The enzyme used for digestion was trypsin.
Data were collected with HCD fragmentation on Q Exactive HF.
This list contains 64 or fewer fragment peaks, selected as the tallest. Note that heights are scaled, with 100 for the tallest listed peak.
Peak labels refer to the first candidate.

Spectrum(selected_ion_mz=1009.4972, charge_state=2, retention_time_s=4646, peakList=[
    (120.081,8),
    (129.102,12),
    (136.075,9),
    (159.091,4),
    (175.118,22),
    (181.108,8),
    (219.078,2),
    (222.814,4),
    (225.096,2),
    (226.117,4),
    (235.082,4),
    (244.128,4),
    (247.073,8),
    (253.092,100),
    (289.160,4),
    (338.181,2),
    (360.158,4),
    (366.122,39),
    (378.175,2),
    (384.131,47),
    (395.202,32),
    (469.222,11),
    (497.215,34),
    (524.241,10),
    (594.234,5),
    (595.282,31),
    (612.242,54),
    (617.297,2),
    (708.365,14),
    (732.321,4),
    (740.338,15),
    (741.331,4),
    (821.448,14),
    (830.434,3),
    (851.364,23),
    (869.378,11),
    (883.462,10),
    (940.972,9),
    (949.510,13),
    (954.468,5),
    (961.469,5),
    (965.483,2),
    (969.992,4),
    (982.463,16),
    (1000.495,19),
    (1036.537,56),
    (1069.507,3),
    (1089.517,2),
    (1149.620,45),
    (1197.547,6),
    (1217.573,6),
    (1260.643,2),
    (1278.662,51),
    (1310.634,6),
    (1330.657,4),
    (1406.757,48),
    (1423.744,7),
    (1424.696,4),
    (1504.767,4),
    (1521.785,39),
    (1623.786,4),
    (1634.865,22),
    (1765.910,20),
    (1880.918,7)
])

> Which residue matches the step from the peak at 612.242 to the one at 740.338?
A difference of 128.096 is observed; it matches lysine (K), residue mass 128.095.

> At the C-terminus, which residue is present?
R = arginine.

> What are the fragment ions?
y_1 175.118
y_2 338.181
y_3 395.202
y_4 524.241
y_5 595.282
y_6 708.365
y_7 821.448
y_8 949.510
y_9 1036.537
y_10 1149.620
y_11 1278.662
y_12 1406.757
y_13 1521.785
y_14 1634.865
y_15 1765.910
y_15 2+ 883.462
y_16 1880.918
y_16 2+ 940.972
b_2 253.092
b_3 384.131
b_4 497.215
b_5 612.242
b_6 740.338
b_7 869.378
b_8 982.463
b_10 1197.547
b_11 1310.634
b_14 1623.786
y_3-NH3 378.175
y_11-H2O 1260.643
y_13-NH3 1504.767
b_2-H2O 235.082
b_3-H2O 366.122
b_5-H2O 594.234
b_7-H2O 851.364
a_2 225.096
a_4 469.222
a_8 954.468
precursor-H2O 2+ 1000.495
DM-CO internal 219.078
DK internal 244.128
DM internal 247.073
DML internal 360.158
Imm-Y 136.075

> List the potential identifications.
HDMLDKEISQLIAEGYR
Certainty: 99%